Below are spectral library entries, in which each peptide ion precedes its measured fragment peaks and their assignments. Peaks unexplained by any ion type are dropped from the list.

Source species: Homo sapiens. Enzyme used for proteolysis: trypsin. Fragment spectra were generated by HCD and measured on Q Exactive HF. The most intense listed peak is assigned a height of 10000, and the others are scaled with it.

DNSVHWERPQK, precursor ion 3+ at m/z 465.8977
129.102;3567 y1-H2O, 130.086;2156 y1-NH3, 147.113;1951 y1, 159.092;1210 immonium W, 202.082;1801 a2, 212.067;1521 b2-H2O, 213.051;1710 b2-NH3, 230.077;2368 b2,
299.099;1404 b3-H2O, 306.156;1412 internal SVH-H2O, 324.166;1371 internal SVH, 372.225;1366 y3, 422.229;1516 y6(2+), 460.222;657 precursor-NH3(3+), 472.233;703 internal WER, 482.245;1367 y7-NH3(2+),
490.757;9282 y7(2+), 528.326;1324 y4, 540.289;1212 y8(2+), 583.807;2279 y9(2+), 632.318;1243 y10-NH3(2+), 640.829;575 y10(2+), 641.331;759 y10(2+) iso1, 657.369;3765 y5,
826.423;1436 y6-NH3, 843.447;10000 y6, 980.506;1696 y7
P(correct): 0.99

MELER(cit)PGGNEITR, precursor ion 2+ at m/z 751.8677
175.119;488 y1, 197.128;112 internal IT-H2O, 215.139;648 internal IT, 225.124;197 internal EL-H2O, 233.095;1242 a2, 243.134;1406 internal EL, 261.090;3818 b2, 269.125;250 internal ER(cit)-H2O,
276.167;220 y2, 287.135;150 internal ER(cit), 326.146;102 internal PGGN, 354.166;146 internal ELE-H2O, 356.164;121 b3-H2O, 372.177;163 internal ELE, 374.174;1304 b3, 389.250;318 y3,
400.219;149 internal LER(cit), 422.219;668 y8(2+), 455.189;198 internal PGGNE, 475.219;213 a4, 492.246;104 y9-NH3(2+), 503.217;576 b4, 518.291;118 y4, 568.276;176 internal PGGNEI,
689.358;230 y6, 746.378;696 y7, 825.426;202 y8-H2O, 826.408;438 y8-NH3, 843.431;10000 y8, 983.491;554 y9-NH3, 1000.516;324 y9, 1112.529;460 y10-NH3,
1129.564;262 y10, 1225.610;313 y11-NH3, 1242.649;121 y11
P(correct): 0.90

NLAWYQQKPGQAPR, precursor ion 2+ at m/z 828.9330
136.076;546 immonium Y, 159.092;1560 immonium W, 175.119;595 y1, 200.140;3464 a2, 211.108;465 b2-NH3, 228.135;6470 b2, 230.129;231 internal AW-CO, 255.145;471 y2-NH3,
257.125;338 internal QQ, 257.160;383 internal QK, 258.124;1217 internal AW, 271.176;723 a3, 272.172;1290 y2, 281.161;495 b3-H2O, 282.145;584 b3-NH3, 283.141;328 internal PGQ,
292.130;695 internal YQ, 299.171;5708 b3, 322.155;605 internal WY-CO, 326.186;235 y3-NH3, 343.210;832 y3, 350.147;280 internal WY, 354.176;448 internal PGQA, 385.219;320 internal QQK,
420.187;581 internal YQQ, 457.257;328 a4, 485.254;1119 b4, 496.772;295 y9-NH3(2+), 528.287;497 y5, 586.814;886 y10(2+), 608.315;439 y6-NH3, 620.321;185 a5,
625.342;10000 y6, 648.318;494 b5, 671.337;201 y11-NH3(2+), 679.851;839 y11(2+), 715.372;1212 y12(2+), 753.437;2795 y7, 771.909;274 y13(2+), 820.420;708 precursor-NH3(2+),
864.474;386 y8-NH3, 881.495;3264 y8, 992.537;876 y9-NH3, 1009.554;4133 y9, 1155.588;577 y10-NH3, 1172.619;5430 y10, 1341.671;401 y11-NH3, 1358.699;3110 y11,
1368.668;240 b12-NH3, 1429.728;1454 y12
P(correct): 0.99

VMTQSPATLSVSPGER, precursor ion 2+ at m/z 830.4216
169.097;334 internal PA, 175.119;864 y1, 185.092;178 internal SP, 187.107;150 internal SV, 198.088;373 internal QS-H2O, 202.118;150 internal TQ-CO, 203.121;2620 a2, 205.101;125 internal MT-CO,
212.103;328 internal TQ-H2O, 215.084;276 internal MT-H2O, 216.098;562 internal QS, 230.113;2173 internal TQ, 231.116;2238 b2, 233.095;455 internal MT, 238.117;224 internal SPA-H2O, 252.135;393 internal PAT-H2O,
256.129;222 internal SPA, 270.145;478 internal PAT, 299.135;717 internal TQS-H2O, 314.153;542 b3-H2O, 317.146;1228 internal TQS, 332.163;685 b3, 343.143;437 internal MTQ-H2O, 357.176;170 internal SPAT,
361.151;268 internal MTQ, 383.228;283 internal PATL, 441.209;579 y4-NH3, 448.185;276 internal MTQS, 458.235;2109 y4, 470.261;204 internal PATLS, 528.240;262 y5-NH3, 529.244;486 b5-H2O,
545.267;2377 y5, 547.253;425 b5, 557.299;426 y11(2+), 644.335;867 y6, 731.368;3306 y7, 844.452;1664 y8, 927.490;138 y9-H2O, 945.500;1650 y9,
1016.535;971 y10, 1095.579;409 y11-H2O, 1113.589;10000 y11, 1182.609;335 y12-H2O, 1200.621;4150 y12, 1310.665;142 y13-H2O, 1311.662;368 y13-NH3, 1328.677;598 y13,
1429.730;957 y14
P(correct): 0.99

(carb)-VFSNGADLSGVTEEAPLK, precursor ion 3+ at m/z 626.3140
120.081;10000 immonium F, 129.103;2791 y1-H2O, 130.086;1359 y1-NH3, 143.082;3857 b1, 147.113;3115 y1, 243.108;768 internal NGA, 259.104;1051 internal SNG, 260.197;1049 y2,
282.180;795 internal APL, 290.150;1567 b2, 349.188;1384 a3, 357.250;7490 y3, 358.135;717 internal NGAD, 385.208;2202 y7-H2O(2+), 428.287;3723 y4, 557.330;2173 y5,
668.362;851 y6-H2O, 686.374;2974 y6, 787.420;8784 y7, 886.489;1166 y8, 943.512;2673 y9, 1030.542;2500 y10, 1143.626;984 y11, 1258.658;1235 y12
P(correct): 0.90